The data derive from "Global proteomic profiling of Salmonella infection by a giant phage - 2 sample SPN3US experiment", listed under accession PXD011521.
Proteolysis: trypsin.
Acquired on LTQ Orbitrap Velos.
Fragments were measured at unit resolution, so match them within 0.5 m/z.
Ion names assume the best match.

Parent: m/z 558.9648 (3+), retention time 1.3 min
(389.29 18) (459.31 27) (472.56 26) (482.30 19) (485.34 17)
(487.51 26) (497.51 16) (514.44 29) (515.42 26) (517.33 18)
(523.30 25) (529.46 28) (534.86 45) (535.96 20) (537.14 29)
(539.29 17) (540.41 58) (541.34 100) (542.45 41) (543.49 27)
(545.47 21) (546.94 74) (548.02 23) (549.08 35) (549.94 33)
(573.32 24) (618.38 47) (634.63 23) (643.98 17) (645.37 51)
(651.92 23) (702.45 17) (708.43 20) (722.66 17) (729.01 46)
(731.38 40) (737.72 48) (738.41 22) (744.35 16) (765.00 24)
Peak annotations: y3 at 389.29, y4 at 517.33, b10^2 at 529.46, b6 at 573.32, y5 at 618.38, b12^2 at 643.98, y11^2 at 651.92, y12^2 at 702.45, b13^2 at 708.43, y6 at 731.38, y13^2 at 737.72, b14^2 at 765.00
Proposed sequence: SLATTVQNELTQELK
Reliability: secure, 99%
Modifications: none
Formula: C71H123N19O27
Mass error: -6.6 ppm
Backbone bonds with an ion: 10 of 14
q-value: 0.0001
Residues whose order the peaks leave open: S1-L2, T5-V6, Q7-E9